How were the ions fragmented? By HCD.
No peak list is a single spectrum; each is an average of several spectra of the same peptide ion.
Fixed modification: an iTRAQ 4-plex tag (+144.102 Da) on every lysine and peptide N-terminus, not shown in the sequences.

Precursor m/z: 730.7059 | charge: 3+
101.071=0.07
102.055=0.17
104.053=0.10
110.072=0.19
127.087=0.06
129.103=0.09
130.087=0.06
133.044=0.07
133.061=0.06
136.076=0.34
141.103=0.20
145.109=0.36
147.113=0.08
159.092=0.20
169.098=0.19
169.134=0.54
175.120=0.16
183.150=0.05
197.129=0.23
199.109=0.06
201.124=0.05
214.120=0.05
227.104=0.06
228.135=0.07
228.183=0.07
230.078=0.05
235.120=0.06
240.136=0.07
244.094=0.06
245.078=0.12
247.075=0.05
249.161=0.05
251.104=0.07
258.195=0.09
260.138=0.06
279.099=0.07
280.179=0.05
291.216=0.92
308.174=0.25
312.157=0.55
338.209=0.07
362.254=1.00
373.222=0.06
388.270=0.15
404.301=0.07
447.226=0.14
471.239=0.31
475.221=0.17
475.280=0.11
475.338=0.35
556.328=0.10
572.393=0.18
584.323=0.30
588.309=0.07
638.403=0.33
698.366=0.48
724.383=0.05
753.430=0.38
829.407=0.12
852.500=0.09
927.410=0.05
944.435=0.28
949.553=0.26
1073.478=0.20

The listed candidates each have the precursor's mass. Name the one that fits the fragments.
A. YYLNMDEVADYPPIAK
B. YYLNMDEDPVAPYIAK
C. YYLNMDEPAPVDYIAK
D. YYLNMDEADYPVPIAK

YYLNMDEPAPVDYIAK, option C. Counting the matched b and y ions gives 11 for A, 11 for B, 15 for C and 11 for D.

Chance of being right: 0.99
Ion assignments: 291.22: y1 +K, 362.25: y2 +A, 475.34: y3 +I, 638.40: y4 +Y, 753.43: y5 +D, 852.50: y6 +V, 949.55: y7 +P, 475.28: y7^2+, 308.17: b1 +Y, 471.24: b2 +Y, 584.32: b3 +L, 698.37: b4 +N, 829.41: b5 +M, 944.44: b6 +D, 1073.48: b7 +E, 927.41: b6-17, 280.18: a1, 556.33: a3, 141.10: internal PA-28, 169.10: internal PA, 169.13: internal PV-28, 197.13: internal PV, 199.11: internal EP-28, 227.10: internal EP, 228.14: internal LN, 245.08: internal DE, 247.08: internal MD, 251.10: internal DY-28, 279.10: internal DY, 312.16: internal PVD, 475.22: internal PVDY, 588.31: internal PVDYI, 102.06: Imm-E, 104.05: Imm-M, 136.08: Imm-Y, 145.11: whole tag